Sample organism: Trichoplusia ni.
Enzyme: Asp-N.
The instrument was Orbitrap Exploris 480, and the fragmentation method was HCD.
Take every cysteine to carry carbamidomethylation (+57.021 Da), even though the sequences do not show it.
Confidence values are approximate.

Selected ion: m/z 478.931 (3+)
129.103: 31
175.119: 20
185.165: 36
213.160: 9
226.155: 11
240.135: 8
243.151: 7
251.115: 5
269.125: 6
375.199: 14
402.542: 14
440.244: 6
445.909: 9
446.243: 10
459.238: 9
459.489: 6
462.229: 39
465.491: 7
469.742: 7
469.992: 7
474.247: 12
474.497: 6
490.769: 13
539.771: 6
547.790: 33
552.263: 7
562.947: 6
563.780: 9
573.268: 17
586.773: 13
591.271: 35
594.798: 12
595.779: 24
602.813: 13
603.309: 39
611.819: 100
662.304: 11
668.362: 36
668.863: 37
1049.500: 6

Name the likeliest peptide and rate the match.
VLQNTGKYRAER
Confidence in the match: 99%

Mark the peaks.
ion	m/z
y1	175.119
y3	375.199
y7^2	440.244
y8^2	490.769
y9^2	547.790
y10^2	611.819
y11^2	668.362
y11^3	445.909
b2	213.160
y10-H2O^2	602.813
y10-NH3^2	603.309
a2	185.165
y11^3+i	446.243
y11^2+i	668.863